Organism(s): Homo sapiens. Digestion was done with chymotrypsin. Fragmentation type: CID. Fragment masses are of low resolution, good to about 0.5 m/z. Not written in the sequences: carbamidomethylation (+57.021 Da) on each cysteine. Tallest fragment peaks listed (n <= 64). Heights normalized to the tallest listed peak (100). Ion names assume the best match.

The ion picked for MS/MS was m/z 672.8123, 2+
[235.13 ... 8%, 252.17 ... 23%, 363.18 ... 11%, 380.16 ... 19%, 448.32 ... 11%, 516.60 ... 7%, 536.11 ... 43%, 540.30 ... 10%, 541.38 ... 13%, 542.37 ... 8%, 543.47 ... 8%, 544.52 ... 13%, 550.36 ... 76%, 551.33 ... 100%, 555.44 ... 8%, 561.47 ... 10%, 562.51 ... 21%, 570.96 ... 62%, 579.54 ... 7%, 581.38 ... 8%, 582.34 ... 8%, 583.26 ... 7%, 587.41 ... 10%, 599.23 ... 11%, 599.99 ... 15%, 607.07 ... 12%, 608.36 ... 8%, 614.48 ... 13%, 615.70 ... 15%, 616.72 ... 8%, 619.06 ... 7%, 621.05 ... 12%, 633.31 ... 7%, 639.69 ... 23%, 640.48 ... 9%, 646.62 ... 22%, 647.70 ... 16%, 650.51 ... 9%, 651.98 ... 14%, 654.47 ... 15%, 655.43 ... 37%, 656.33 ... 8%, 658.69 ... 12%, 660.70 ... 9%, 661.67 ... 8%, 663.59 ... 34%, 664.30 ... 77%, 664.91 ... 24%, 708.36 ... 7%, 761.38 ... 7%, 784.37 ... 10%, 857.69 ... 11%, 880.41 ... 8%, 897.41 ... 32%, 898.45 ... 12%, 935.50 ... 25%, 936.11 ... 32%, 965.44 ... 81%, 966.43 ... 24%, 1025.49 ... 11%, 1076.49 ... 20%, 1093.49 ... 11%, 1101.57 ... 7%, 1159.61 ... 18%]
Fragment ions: y(3) +KDW 448.32; y(4) +L 561.47; y(5) +F 708.36; y(7) +PC 965.44; y(8) +Q 1093.49; y(9)^2+ +H 615.70; b(2) +NH 252.17; b(3) +Q 380.16; b(6) +PCF 784.37; b(7) +L 897.41; b(8) +K 1025.49; b(9)^2+ +D 570.96; y(4)-H2O 543.47; y(8)-NH3 1076.49; b(2)-NH3 235.13; b(3)-NH3 363.18; b(5)-H2O 619.06; b(7)-NH3 880.41; precursor-H2O^2+ 663.59; b(7) 13C 898.45; y(7) 13C 966.43
Ranked matches:
  NHQPCFLKDW - 99%
Modifications: only the fixed ones; Monoisotopic mass: 1343.6081 Da; Precursor error: +1.5 ppm; Matched intensity: 34%; Backbone bonds with an ion: 8 of 9; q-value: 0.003; Protein: Vesicular integral-membrane protein VIP36 (LMAN2, Q12907); Location: 103-112; Observed mass: 1343.610 Da; Residues the ladder does not order: P4-C5